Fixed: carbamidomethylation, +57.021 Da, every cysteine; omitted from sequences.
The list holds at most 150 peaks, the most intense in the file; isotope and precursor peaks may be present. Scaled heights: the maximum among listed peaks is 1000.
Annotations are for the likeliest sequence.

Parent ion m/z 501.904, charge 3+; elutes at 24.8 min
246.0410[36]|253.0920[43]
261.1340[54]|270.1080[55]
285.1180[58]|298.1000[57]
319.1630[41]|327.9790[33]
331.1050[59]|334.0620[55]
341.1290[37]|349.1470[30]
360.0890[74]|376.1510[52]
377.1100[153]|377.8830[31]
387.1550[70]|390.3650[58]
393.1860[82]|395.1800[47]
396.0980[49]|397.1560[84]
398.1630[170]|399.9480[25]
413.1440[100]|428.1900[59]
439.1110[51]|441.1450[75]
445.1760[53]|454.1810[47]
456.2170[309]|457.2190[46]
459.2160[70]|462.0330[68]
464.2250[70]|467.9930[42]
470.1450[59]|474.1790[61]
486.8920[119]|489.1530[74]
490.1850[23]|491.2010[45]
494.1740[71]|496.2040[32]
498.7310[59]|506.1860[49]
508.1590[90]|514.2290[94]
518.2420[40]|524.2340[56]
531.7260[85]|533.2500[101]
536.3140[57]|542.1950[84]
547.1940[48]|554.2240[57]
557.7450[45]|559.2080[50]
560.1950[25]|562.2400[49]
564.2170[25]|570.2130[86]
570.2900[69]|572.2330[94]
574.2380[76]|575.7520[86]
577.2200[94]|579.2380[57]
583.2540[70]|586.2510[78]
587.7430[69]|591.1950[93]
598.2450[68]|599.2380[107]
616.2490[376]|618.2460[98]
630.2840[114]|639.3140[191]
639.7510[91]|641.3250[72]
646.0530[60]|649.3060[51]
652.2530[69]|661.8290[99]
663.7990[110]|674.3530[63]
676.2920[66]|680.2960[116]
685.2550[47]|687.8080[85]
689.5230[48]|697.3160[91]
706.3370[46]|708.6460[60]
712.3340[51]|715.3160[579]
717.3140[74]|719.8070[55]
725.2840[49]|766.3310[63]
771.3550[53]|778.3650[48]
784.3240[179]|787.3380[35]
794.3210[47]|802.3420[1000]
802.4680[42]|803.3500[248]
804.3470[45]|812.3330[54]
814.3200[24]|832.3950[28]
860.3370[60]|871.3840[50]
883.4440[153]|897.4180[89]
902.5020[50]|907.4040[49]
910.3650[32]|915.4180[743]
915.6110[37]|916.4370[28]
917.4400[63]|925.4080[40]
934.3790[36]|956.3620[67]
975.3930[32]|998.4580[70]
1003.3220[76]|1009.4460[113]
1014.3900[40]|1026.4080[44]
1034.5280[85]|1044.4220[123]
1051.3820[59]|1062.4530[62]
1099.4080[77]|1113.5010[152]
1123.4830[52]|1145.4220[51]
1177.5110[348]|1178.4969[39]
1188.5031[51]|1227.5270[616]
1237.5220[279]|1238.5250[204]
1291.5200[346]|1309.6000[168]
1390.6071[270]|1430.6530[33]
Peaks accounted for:
* 319.16 = y3
* 456.22 = y4
* 616.25 = y5
* 715.32 = y6
* 802.34 = y7
* 915.42 = y8
* 1062.45 = y9
* 531.73 = y9^2+
* 1177.51 = y10
* 1291.52 = y11
* 1390.61 = y12
* 598.25 = y5-18
* 697.32 = y6-18
* 784.32 = y7-18
* 897.42 = y8-18
* 1227.53 = y11-64
* 572.23 = b5-17
* 771.36 = b7-18
* 376.15 = DM(+15.99)I internal
* 377.11 = NDM(+15.99) internal
* 470.15 = CHDG internal
* 457.22 = y4 iso1
* 803.35 = y7 iso1
* 804.35 = y7 iso2
Hits:
* LVNDM(+15.99)ISVCHDGK - very strong
Molecular formula: C61H102N18O22S2
Theoretical neutral mass: 1502.6857 Da
Bond coverage: 10 of 12
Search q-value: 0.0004
Observed mass: 1502.690 Da

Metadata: The peptides come from proteins digested with trypsin. Instrument for these spectra: timsTOF Pro.